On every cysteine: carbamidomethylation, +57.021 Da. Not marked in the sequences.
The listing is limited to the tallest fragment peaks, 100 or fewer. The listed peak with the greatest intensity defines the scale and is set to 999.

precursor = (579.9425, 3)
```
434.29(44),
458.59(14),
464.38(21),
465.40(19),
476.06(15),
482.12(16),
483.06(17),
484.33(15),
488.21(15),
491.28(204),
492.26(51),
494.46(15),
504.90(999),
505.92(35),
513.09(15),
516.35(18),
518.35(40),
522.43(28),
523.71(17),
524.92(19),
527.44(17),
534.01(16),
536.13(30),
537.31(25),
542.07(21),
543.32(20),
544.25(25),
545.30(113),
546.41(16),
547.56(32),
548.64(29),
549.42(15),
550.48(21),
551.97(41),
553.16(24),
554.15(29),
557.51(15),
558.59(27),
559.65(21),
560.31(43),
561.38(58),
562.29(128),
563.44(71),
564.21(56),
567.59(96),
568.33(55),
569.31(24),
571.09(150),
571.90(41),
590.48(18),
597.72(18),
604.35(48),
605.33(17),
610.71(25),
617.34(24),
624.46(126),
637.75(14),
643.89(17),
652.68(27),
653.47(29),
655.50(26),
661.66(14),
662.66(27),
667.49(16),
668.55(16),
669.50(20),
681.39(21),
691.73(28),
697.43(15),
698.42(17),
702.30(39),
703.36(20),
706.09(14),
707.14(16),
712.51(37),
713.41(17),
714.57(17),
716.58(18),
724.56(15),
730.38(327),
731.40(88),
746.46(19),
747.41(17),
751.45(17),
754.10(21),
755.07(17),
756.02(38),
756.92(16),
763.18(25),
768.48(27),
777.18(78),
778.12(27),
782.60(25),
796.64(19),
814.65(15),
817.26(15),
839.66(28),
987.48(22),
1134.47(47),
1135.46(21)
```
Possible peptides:
  ALEDMGIPCFLGGMAR, 99%
Modifications: only the fixed ones
Calculated mass: 1736.8048 Da
Intensity explained: 50%
Cleavages seen: 9 of 15
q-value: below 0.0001
Observed mass: 1736.806 Da
Fragment matches: 434.29 y4 | 491.28 y5 | 492.26 y5 iso1 | 504.90 y9^2 | 560.31 b5 | 561.38 y10^2 | 567.59 b10^2 | 604.35 y6 | 605.33 y6 iso1 | 617.34 b6 | 624.46 b11^2 | 655.50 y12^2 | 681.39 b13^2 | 730.38 b7 | 731.40 b7 iso1 | 987.48 b9 | 1134.47 b10 | 1135.46 b10 iso1

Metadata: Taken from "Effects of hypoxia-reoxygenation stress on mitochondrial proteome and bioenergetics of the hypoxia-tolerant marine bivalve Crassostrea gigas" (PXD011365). The material is from Magallana gigas. The sample: material: gill mitochondria; extract: phosphoprotein-enriched mitochondrial proteins. Peptides were produced with trypsin as the protease. MS2 resolution: low (0.5 m/z tolerance).